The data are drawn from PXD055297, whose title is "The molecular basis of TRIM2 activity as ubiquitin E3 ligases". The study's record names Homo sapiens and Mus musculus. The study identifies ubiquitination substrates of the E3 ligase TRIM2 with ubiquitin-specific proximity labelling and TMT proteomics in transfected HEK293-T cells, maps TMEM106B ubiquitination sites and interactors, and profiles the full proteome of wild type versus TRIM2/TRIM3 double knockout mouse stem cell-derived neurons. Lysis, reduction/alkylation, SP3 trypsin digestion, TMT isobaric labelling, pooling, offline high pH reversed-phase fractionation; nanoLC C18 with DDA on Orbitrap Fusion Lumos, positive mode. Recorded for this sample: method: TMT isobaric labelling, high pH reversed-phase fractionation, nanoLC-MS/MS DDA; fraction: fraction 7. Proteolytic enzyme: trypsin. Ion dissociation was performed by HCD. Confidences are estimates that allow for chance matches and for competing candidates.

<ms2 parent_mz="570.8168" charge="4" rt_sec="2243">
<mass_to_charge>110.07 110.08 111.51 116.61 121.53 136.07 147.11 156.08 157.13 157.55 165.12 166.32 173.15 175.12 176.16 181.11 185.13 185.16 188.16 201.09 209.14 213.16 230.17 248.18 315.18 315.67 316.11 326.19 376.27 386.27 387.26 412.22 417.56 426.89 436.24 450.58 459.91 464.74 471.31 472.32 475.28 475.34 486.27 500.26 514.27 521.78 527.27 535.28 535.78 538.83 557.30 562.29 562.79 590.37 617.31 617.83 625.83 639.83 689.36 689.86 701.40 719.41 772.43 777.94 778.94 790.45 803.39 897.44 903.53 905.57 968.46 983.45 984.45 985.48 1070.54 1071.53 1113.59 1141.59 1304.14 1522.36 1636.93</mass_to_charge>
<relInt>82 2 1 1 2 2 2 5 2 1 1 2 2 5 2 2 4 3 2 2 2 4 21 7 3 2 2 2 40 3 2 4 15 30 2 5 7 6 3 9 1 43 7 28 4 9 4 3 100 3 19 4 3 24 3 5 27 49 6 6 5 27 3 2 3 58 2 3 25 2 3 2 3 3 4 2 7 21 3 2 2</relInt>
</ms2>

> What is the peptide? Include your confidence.
[TMT6plex]-RNEQNGAAAHVIAEDVK[TMT6plex] (0.99)

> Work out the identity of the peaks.
m/z 376.27: y1
m/z 475.34: y2
m/z 590.37: y3
m/z 719.41: y4
m/z 790.45: y5
m/z 903.53: y6
m/z 386.27: b1
m/z 315.18: b3^2
m/z 464.74: b6^2
m/z 500.26: b7^2
m/z 1070.54: b8
m/z 535.78: b8^2
m/z 1141.59: b9
m/z 639.83: b10^2
m/z 426.89: b10^3
m/z 689.36: b11^2
m/z 459.91: b11^3
m/z 701.40: y4-H2O
m/z 772.43: y5-H2O
m/z 527.27: b8-NH3^2
m/z 562.29: b9-H2O^2
m/z 562.79: b9-NH3^2
m/z 472.32: a2
m/z 1113.59: a9
m/z 157.13: internal-IA-CO
m/z 185.13: internal-IA
m/z 185.16: internal-VI-CO
m/z 201.09: internal-AE
m/z 213.16: internal-VI
m/z 316.11: internal-AED
m/z 110.07: immonium H
m/z 230.17: cleaved tag
m/z 689.86: b11^2+i

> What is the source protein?
DNA-directed RNA polymerase II subunit RPB1 (POLR2A, P24928, Homo sapiens), residues 292 to 308 (not unique: other genes encoding it, 1).

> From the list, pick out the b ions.
b1, b3, b6, b7, b8, b9, b10 and b11.

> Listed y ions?
y1, y2, y3, y4, y5 and y6.

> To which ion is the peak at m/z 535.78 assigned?
The ion b8^2 gives the peak at m/z 535.78; it corresponds to the first 8 residues (RNEQNGAA), charge 2+.